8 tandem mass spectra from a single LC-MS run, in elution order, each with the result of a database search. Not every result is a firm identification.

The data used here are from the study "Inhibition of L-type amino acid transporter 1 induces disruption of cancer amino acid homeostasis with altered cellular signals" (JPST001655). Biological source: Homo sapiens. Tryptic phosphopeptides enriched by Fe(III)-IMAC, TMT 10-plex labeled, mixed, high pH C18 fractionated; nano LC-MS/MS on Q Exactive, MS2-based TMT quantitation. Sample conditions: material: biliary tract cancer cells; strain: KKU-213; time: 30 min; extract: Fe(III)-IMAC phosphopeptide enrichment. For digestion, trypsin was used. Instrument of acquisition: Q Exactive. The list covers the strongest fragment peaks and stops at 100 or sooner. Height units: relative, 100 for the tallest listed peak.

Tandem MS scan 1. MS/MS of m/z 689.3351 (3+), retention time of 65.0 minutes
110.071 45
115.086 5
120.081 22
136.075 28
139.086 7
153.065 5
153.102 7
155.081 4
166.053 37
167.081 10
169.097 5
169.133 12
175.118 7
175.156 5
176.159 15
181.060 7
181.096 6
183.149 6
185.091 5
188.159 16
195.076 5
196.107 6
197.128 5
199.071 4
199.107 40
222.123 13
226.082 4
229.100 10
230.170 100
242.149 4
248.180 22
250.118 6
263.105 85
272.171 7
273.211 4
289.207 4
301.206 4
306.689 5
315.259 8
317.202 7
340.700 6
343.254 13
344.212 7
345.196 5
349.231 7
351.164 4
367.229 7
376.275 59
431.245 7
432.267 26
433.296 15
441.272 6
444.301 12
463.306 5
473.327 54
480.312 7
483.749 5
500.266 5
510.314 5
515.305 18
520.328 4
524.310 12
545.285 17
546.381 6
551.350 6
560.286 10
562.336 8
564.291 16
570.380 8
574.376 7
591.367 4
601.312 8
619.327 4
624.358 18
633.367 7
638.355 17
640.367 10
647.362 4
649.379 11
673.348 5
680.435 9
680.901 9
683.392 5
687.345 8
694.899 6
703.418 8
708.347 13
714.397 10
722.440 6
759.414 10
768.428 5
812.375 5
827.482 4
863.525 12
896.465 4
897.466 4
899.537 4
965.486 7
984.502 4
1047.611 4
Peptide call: [+229.1629]-LTPRPS[+79.9663]PSPMIESTPM[+15.9949] - 85%; or [+229.1629]-LTPRPSPS[+79.9663]PMIESTPM[+15.9949] - 10%
The doubt is over which residue is modified.
Formula: C83[13C]4H146N20[15N]O30PS2
Protein match: Transcription elongation factor SPT6 (SUPT6H, Q7KZ85)
Neutral mass: 2064.983 Da
Termini: one end was not made by the enzyme
Fragment matches for the leading candidate:
| m/z | ion |
|---|---|
| 230.170 | tag ion |
| 263.105 | y2 |
| 199.107 | y2-CH4SO |
| 166.053 | y1 |
| 432.267 | b6-H3PO4++ |
| 638.355 | b10-H3PO4++ |
| 564.291 | b8-H2O++ |
| 343.254 | b1 |
| 524.310 | b8-H3PO4++ |
| 863.525 | b6-H3PO4 |
| 444.301 | b2 |
| 759.414 | b12-H3PO4++ |
| 680.435 | b4-NH3 |
| 315.259 | a1 |
| 687.345 | b10++ |
| 349.231 | b4++ |
| 694.899 | b11-H3PO4++ |
| 1047.611 | b8-H3PO4 |

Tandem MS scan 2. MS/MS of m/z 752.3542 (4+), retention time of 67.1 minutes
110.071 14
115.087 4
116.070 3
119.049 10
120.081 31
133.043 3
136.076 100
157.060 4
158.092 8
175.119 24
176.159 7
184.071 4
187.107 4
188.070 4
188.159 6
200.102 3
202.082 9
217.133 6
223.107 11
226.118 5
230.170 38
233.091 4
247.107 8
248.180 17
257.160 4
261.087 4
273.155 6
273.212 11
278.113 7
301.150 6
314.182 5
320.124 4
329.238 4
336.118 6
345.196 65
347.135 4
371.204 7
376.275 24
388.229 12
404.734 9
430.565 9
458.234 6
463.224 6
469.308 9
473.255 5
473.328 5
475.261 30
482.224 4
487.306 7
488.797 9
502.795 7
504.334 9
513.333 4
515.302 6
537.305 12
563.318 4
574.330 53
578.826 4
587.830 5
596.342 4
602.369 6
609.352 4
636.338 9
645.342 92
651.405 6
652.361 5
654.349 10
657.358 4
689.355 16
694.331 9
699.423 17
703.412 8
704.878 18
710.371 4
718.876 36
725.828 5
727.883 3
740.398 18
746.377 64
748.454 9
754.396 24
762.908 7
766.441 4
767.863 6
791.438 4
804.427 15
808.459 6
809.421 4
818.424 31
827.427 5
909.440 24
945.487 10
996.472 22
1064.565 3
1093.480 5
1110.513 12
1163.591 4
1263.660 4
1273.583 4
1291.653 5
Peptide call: [+229.1629]-N[+0.9840]GLHRPVS[+79.9663]TDFAQYNSYGDVSGGVR - 90%
Formula: C124[13C]4H194N36[15N]O45P
Protein match: Actin-binding LIM protein 1 (ABLIM1, O14639)
Neutral mass: 3005.388 Da
Fragment matches:
| m/z | ion |
|---|---|
| 136.076 | immonium Y |
| 645.342 | b10-H3PO4++ |
| 345.196 | b1 |
| 746.377 | y8 |
| 574.330 | y6 |
| 230.170 | tag ion |
| 718.876 | b11-H3PO4++ |
| 818.424 | b13-H3PO4++ |
| 120.081 | immonium F |
| 475.261 | y5 |
| 175.119 | y1 |
| 754.396 | b12-H3PO4++ |
| 909.440 | y9 |
| 996.472 | y10 |
| 689.355 | y7 |
| 110.071 | immonium H |
| 537.305 | b8-H3PO4++ |
| 388.229 | y4 |
| 1110.513 | y11 |
| 694.331 | b10++ |
| 404.734 | b5++ |
| 202.082 | int NS |
| 158.092 | y1-NH3 |
| 502.795 | b7++ |
| 371.204 | y4-NH3 |
| 487.306 | a3 |
| 278.113 | int YN |
| 808.459 | b5 |
| 767.863 | b11++ |
| 301.150 | int VSGG |
| 515.302 | b3 |
| 458.234 | y5-NH3 |
| 463.224 | b10+++ |
| 336.118 | int YGD |
| 587.830 | b9-H3PO4++ |
| 1093.480 | y11-NH3 |
| 652.361 | b4 |
| 314.182 | y3-NH3 |
| 791.438 | b5-NH3 |
| 1273.583 | y12 |
| 257.160 | y2-NH3 |
| 187.107 | int VS |
| 184.071 | int NS-H2O |
| 200.102 | int AQ |

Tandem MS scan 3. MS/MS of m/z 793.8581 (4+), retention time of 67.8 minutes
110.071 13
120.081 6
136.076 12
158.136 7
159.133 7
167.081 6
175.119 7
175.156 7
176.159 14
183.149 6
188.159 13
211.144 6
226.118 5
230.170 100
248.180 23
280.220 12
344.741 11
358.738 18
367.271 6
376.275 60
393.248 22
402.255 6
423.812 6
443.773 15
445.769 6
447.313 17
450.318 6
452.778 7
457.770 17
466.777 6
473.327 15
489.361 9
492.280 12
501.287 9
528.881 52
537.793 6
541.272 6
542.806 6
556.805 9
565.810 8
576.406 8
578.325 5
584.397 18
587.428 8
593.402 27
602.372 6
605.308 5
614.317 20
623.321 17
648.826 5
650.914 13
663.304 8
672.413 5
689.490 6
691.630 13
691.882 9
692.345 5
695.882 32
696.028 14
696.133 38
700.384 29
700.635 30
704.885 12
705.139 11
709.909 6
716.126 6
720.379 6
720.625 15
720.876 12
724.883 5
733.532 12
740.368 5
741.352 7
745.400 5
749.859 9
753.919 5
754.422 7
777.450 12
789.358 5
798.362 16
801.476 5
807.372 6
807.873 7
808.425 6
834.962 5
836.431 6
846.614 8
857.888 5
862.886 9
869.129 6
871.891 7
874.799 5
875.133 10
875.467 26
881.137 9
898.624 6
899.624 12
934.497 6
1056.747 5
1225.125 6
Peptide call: [+229.1629]-K[+229.1629]ES[+79.9663]ES[+79.9663]EDS[+79.9663]S[+79.9663]DDEPLIK[+229.1629]K[+229.1629] - 90%
Formula: C111[13C]16H214N24[15N]4O56P4
Protein match: Protein DEK (DEK, P35659)
Neutral mass: 3171.403 Da
Fragment matches:
| m/z | ion |
|---|---|
| 230.170 | tag ion |
| 376.275 | y1 |
| 528.881 | y5++ |
| 593.402 | y6++ |
| 393.248 | b3-H3PO4++ |
| 358.738 | b2++ |
| 584.397 | y6-H2O++ |
| 457.770 | b4-H3PO4++ |
| 650.914 | y7++ |
| 733.532 | y2 |
| 587.428 | b1 |
| 846.614 | y3 |
| 663.304 | b7-H3PO4++ |
| 367.271 | y2++ |
| 541.272 | b5-H3PO4++ |
| 423.812 | y3++ |
| 1056.747 | y5 |
| 789.358 | p-H2O++++ |

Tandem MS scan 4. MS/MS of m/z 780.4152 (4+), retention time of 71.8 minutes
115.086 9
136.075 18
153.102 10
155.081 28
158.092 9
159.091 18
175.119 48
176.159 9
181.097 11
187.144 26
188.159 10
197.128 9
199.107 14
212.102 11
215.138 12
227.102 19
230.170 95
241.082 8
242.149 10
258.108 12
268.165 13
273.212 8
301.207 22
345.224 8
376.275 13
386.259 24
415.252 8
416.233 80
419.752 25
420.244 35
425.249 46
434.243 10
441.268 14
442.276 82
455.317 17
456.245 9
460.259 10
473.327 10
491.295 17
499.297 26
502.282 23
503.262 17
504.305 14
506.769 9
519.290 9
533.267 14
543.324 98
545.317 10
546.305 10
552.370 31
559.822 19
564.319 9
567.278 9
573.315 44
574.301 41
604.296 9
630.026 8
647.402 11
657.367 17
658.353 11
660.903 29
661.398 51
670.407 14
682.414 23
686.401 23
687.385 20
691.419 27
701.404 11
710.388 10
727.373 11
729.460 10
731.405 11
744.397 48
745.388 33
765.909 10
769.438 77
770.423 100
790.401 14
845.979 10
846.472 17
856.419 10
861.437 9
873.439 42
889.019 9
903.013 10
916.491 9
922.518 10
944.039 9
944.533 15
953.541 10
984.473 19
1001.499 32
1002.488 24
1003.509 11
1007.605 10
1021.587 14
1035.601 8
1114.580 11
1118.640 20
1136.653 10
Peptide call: [+229.1629]-ANSALT[+79.9663]PPK[+229.1629]PESGLTLQESNTPGLR isolated at M+2 - 55%; or [+229.1629]-AN[+0.9840]SALTPPK[+229.1629]PES[+79.9663]GLTLQESNTPGLR isolated at M+1 - 40%
Protein match: Specifically androgen-regulated gene protein (SARG, Q9BW04)
Neutral mass: 3117.632 Da (M+2 peak)
Fragment matches for the leading candidate:
| m/z | ion |
|---|---|
| 543.324 | y5 |
| 230.170 | tag ion |
| 442.276 | y4 |
| 769.438 | b6-H3PO4 |
| 744.397 | y7 |
| 175.119 | y1 |
| 425.249 | y4-NH3 |
| 573.315 | b4 |
| 873.439 | y8 |
| 1001.499 | y9 |
| 552.370 | int PPK[+229.1629] |
| 660.903 | b9-H3PO4++ |
| 686.401 | b5 |
| 502.282 | b3 |
| 301.207 | b1 |
| 984.473 | y9-NH3 |
| 657.367 | y6 |
| 268.165 | int PGL |
| 1114.580 | y10 |
| 727.373 | y7-NH3 |
| 856.419 | y8-NH3 |
| 845.979 | b13-H3PO4++ |
| 158.092 | y1-NH3 |
| 345.224 | y3 |
| 415.252 | b2 |
| 273.212 | a1 |

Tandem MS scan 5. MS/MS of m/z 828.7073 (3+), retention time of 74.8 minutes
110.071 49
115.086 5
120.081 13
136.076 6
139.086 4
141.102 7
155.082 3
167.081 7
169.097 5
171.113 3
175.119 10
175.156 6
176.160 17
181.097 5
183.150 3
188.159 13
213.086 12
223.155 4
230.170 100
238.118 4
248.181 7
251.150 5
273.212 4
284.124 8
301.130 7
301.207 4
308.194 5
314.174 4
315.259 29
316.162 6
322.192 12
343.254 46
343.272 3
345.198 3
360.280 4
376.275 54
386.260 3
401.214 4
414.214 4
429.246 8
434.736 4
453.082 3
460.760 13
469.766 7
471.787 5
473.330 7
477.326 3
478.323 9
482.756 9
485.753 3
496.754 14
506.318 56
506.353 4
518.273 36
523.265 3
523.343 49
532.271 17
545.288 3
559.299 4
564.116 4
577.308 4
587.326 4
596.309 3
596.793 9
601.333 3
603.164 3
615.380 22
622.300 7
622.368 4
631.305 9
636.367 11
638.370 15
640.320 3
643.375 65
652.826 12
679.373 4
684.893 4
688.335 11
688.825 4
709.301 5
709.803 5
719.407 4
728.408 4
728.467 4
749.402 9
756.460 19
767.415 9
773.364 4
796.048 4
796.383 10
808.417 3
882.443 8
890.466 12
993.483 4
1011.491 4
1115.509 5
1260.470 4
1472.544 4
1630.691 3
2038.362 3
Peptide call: [+229.1629]-IYQFPDC[+57.0215]DSDEDEDFK[+229.1629] isolated at M+3 - 50%; or [+229.1629]-IYQ[+0.9840]FPDC[+57.0215]DSDEDEDFK[+229.1629] isolated at M+2 - 45%
A deamidated peptide is hard to tell from a heavier isotope of the unmodified one.
Protein match: Septin-4 (SEPTIN4, O43236)
Neutral mass: 2483.100 Da (M+3 peak)
Fragment matches for the leading candidate:
| m/z | ion |
|---|---|
| 230.170 | tag ion |
| 506.318 | b2 |
| 376.275 | y1 |
| 523.343 | y2 |
| 343.254 | b1 |
| 315.259 | a1 |
| 638.370 | y3 |
| 120.081 | immonium F |
| 767.415 | y4 |
| 749.402 | y4-H2O |
| 478.323 | a2 |
| 882.443 | y5 |
| 136.076 | immonium Y |
| 1011.491 | y6 |

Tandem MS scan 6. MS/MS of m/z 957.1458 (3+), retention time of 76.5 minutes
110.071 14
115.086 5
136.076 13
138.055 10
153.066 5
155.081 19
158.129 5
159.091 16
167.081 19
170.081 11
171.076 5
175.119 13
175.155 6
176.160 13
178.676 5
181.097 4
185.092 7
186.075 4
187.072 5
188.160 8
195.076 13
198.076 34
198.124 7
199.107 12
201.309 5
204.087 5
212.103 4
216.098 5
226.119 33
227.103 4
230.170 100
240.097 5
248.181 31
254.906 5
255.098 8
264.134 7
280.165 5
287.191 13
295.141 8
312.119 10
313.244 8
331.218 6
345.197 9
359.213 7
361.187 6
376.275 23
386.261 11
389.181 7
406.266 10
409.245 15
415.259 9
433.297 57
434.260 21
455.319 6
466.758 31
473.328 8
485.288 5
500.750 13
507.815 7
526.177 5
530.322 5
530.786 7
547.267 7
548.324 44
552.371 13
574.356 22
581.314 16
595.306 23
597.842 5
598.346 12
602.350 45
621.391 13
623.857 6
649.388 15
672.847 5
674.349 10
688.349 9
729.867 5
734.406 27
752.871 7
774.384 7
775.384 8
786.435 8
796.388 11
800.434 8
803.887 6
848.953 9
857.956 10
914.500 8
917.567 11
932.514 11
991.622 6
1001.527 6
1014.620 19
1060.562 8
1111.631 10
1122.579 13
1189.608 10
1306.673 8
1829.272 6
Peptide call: [+229.1629]-DK[+229.1629]DDQEWESPS[+79.9663]PPK[+229.1629]PTVF - 90%; or [+229.1629]-DK[+229.1629]DDQEWES[+79.9663]PSPPK[+229.1629]PTVF - 10%
The doubt is over which residue is modified.
Formula: C118[13C]12H197N25[15N]3O42P
Protein match: Death-associated protein 1 (DAP, P51397)
Neutral mass: 2868.416 Da
Termini: one end was not made by the enzyme
Fragment matches for the leading candidate:
| m/z | ion |
|---|---|
| 230.170 | tag ion |
| 466.758 | b4++ |
| 595.306 | b6++ |
| 1014.620 | y7 |
| 159.091 | immonium W |
| 409.245 | b3++ |
| 917.567 | y6 |
| 796.388 | b9++ |
| 932.514 | b4 |
| 674.349 | y10-H2O++ |
| 1189.608 | b6 |
| 345.197 | b1 |
| 688.349 | b7++ |
| 914.500 | b4-H2O |
| 1060.562 | b5 |
| 507.815 | y7++ |
| 530.786 | b5++ |
| 752.871 | b8++ |

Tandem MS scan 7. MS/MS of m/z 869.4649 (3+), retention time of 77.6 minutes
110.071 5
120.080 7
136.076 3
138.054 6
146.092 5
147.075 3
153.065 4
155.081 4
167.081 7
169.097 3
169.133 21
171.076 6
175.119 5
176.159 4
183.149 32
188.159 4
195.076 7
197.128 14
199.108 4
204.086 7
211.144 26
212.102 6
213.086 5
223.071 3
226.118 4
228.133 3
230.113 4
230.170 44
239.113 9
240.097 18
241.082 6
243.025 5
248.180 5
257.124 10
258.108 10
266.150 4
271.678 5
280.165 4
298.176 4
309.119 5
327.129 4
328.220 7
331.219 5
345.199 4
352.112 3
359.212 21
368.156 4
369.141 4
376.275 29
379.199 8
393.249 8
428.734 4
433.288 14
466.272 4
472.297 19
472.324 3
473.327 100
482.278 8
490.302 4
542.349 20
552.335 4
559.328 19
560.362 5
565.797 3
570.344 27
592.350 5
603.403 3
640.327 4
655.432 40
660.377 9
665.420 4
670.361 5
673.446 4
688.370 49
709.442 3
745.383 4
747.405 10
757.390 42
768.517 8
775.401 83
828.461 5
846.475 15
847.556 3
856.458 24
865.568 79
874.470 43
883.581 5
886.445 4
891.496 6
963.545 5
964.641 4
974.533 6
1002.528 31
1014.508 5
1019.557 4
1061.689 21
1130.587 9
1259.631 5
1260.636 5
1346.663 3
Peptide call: [+229.1629]-ELSESVQQQSTPVPLIS[+79.9663]PK[+229.1629] isolated at M+1 - 99%
Formula: C106[13C]8H192N25[15N]2O39P
Protein match: MYND-type zinc finger-containing chromatin reader ZMYND8 (ZMYND8, Q9ULU4)
Neutral mass: 2605.373 Da (M+1 peak)
Fragment matches:
| m/z | ion |
|---|---|
| 473.327 | y2 |
| 775.401 | b5 |
| 865.568 | y6-H3PO4 |
| 688.370 | b4 |
| 230.170 | tag ion |
| 874.470 | b6 |
| 757.390 | b5-H2O |
| 655.432 | y4-H3PO4 |
| 183.149 | int PL-CO |
| 1002.528 | b7 |
| 376.275 | y1 |
| 211.144 | int PL |
| 856.458 | b6-H2O |
| 169.133 | int PV-CO |
| 359.212 | b1 |
| 1061.689 | y8-H3PO4 |
| 542.349 | y3-H3PO4 |
| 472.297 | b2 |
| 559.328 | b3 |
| 846.475 | a6 |
| 197.128 | int PV |
| 433.288 | y6-H3PO4++ |
| 747.405 | a5 |
| 257.124 | int QQ |
| 1130.587 | b8 |
| 660.377 | a4 |
| 482.278 | y6++ |
| 768.517 | y5-H3PO4 |
| 328.220 | y4-H3PO4++ |
| 974.533 | a7 |
| 963.545 | y6 |
| 331.219 | a1 |
| 670.361 | b4-H2O |
| 271.678 | y3-H3PO4++ |
| 640.327 | y3 |
| 298.176 | int TPV |
| 280.165 | int TPV-H2O |
| 199.108 | int TP |
| 964.641 | y7-H3PO4 |
| 228.133 | int VQ |

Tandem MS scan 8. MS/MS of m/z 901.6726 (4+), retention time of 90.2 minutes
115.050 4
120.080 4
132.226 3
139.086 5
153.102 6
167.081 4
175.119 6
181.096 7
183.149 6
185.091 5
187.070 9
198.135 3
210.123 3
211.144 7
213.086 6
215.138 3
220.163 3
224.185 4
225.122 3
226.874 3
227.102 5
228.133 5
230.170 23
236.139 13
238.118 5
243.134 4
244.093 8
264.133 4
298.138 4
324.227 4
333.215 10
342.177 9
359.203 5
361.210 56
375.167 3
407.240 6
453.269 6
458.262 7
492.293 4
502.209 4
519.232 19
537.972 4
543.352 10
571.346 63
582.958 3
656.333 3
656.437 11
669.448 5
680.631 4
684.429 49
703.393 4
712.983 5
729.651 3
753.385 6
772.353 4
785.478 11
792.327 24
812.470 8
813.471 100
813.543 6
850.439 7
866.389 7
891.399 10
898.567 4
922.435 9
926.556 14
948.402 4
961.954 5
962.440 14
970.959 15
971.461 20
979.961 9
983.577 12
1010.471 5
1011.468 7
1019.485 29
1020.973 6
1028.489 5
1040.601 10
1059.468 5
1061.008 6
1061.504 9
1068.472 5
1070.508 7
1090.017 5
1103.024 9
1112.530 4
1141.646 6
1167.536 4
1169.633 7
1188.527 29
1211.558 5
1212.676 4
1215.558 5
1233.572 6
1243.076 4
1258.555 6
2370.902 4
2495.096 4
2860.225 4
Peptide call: [+229.1629]-MPLLELGGET[+79.9663]T[+79.9663]P[+15.9949]PLSTERSPEAVGSEC[+57.0215]PSR isolated at M+1 - 90%; or [+229.1629]-MPLLELGGET[+79.9663]T[+79.9663]PP[+15.9949]LSTERSPEAVGSEC[+57.0215]PSR isolated at M+1 - 5%
The doubt is over which residue is modified.
Formula: C142[13C]4H243N38[15N]O58P2S2
Protein match: Beta/gamma crystallin domain-containing protein 1 (CRYBG1, Q9Y4K1)
Neutral mass: 3602.661 Da (M+1 peak)
Fragment matches for the leading candidate:
| m/z | ion |
|---|---|
| 813.471 | b5 |
| 571.346 | b3 |
| 361.210 | b1 |
| 684.429 | b4 |
| 1188.527 | y11 |
| 792.327 | y7 |
| 230.170 | tag ion |
| 971.461 | y18-H2O++ isotope |
| 519.232 | y4 |
| 970.959 | y18-H2O++ |
| 962.440 | y9 |
| 926.556 | b6 |
| 983.577 | b7 |
| 785.478 | a5 |
| 656.437 | a4 |
| 333.215 | a1 |
| 543.352 | a3 |
| 1040.601 | b8 |
| 891.399 | y8 |
| 342.177 | y3-NH3 |
| 979.961 | y18++ |
| 922.435 | y17-H2O++ |
| 187.070 | int GE |
| 244.093 | int GGE |
| 1169.633 | b9 |
| 866.389 | y16-NH3++ |
| 211.144 | int PL |
| 458.262 | b2 |
| 175.119 | y1 |
| 1141.646 | a9 |
| 453.269 | int PLLE |
| 183.149 | int PL-CO |
| 185.091 | int SP |
| 228.133 | int LGG |
| 359.203 | y3 |
| 227.102 | int PE |
| 324.227 | int PLL |
| 115.050 | int GG |
| 167.081 | int SP-H2O |
| 298.138 | int PEA |
| 502.209 | y4-NH3 |
| 243.134 | int LE |
| 225.122 | int LE-H2O |
| 215.138 | int LE-CO |